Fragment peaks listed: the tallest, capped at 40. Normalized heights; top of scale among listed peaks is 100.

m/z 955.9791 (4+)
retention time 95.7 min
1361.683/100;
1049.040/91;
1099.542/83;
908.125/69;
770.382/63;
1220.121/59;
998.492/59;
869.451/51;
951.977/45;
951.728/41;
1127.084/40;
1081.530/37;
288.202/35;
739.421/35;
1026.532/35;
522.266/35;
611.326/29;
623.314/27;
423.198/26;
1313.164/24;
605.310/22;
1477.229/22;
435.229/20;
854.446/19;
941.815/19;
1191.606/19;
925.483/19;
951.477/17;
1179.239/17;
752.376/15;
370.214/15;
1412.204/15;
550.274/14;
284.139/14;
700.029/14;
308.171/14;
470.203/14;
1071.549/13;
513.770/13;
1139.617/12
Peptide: HGLDVTFVETPWGEGVPADRFEEILTADKGHEIR
Certainty: almost certain
Runners-up: none
PTMs: none | Elemental formula: C171H258N46O54 | Theoretical neutral mass: 3819.8857 Da | Precursor mass error: +0.4 ppm | Source protein: L-aspartate--glyoxylate aminotransferase (bhcA, A1B8Z3) | Position in protein: 101-134 | Stretches of unproven order: H1-L3, G15-V16, P17-I24, G30-E32, I33-R34
Annotation: 288.20 is y_2 +IR; 611.33 is y_5 +GHE; 739.42 is y_6 +K; 370.21 is y_6(2+); 854.45 is y_7 +D; 925.48 is y_8 +A; 1026.53 is y_9 +T; 513.77 is y_9(2+); 1139.62 is y_10 +L; 1049.04 is y_18(2+); 1127.08 is y_20(2+) +GV; 1191.61 is y_21(2+) +E; 1220.12 is y_22(2+) +G; 1313.16 is y_23(2+) +W; 1361.68 is y_24(2+) +P; 908.13 is y_24(3+); 1412.20 is y_25(2+) +T; 941.82 is y_25(3+); 308.17 is b_3 +HGL; 423.20 is b_4 +D; 522.27 is b_5 +V; 623.31 is b_6 +T; 770.38 is b_7 +F; 869.45 is b_8 +V; 435.23 is b_8(2+); 998.49 is b_9 +E; 1099.54 is b_10 +T; 550.27 is b_10(2+); 605.31 is b_6-18; 752.38 is b_7-18; 1081.53 is b_10-18; 1071.55 is a_10; 951.48 is parent-18(4+); 951.73 is parent-17(4+); 284.14 is int(PW); 470.20 is int(PWGE); 951.98 is parent-17(4+) 13C

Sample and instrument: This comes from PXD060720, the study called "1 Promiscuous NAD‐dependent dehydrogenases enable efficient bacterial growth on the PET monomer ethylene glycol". Sample origin: Paracoccus denitrificans SD1. The study asks which enzymes let Paracoccus denitrificans grow on the PET monomer ethylene glycol. Label-free whole-cell proteomics compared cells grown on ethylene glycol with cells grown on glyoxylate, and also profiled laboratory-evolved strains grown on ethylene glycol. The digest was prepared with trypsin. Fragmentation was carried out by HCD, with Orbitrap Exploris 480 as the instrument.